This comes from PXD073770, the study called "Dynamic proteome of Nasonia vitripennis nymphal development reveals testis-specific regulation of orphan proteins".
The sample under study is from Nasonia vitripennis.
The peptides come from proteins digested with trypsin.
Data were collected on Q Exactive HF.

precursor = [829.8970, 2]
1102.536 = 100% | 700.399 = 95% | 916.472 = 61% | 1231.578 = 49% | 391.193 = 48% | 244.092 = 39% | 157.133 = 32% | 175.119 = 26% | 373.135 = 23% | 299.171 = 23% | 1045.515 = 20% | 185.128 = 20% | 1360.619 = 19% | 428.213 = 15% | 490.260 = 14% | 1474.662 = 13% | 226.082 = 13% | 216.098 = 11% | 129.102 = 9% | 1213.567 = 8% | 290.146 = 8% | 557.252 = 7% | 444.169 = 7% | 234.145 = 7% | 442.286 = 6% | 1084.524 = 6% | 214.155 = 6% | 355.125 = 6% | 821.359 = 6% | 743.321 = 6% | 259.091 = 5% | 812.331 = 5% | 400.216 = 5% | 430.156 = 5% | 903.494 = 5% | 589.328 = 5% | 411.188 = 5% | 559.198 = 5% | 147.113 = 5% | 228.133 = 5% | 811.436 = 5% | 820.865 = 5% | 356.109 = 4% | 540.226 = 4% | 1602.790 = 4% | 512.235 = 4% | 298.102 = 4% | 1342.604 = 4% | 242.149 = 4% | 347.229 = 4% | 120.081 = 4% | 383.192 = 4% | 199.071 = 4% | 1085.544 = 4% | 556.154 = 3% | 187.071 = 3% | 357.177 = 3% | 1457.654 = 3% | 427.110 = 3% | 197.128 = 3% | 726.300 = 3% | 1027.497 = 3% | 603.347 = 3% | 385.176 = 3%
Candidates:
1. AINEEGESEPLVTDR 99%
Modifications: none | Chemical formula: C68H111N19O29 | Matched intensity: 85% | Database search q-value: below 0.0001 | Observed mass: 1657.779 Da | Residues the ladder does not order: A1-I2, S8-E9
Marked peaks: a2 (157.133) | y1 (175.119) | b2 (185.128) | internal EG (187.071) | internal NE-CO (216.098) | internal NE-H2O (226.082) | internal IN (228.133) | internal NE (244.092) | internal EE (259.091) | y2 (290.146) | b3 (299.171) | internal NEE-H2O (355.125) | internal INE (357.177) | internal NEE (373.135) | y3 (391.193) | a4 (400.216) | b4-NH3 (411.188) | b4 (428.213) | internal NEEG (430.156) | y4 (490.260) | b5-NH3 (540.226) | b5 (557.252) | y5 (603.347) | y6 (700.399) | b7 (743.321) | y7-H2O (811.436) | y8 (916.472) | y9-H2O (1027.497) | y9 (1045.515) | y10-H2O (1084.524) | y10 (1102.536) | y11-H2O (1213.567) | y11 (1231.578) | y12-H2O (1342.604) | y12 (1360.619) | y13 (1474.662)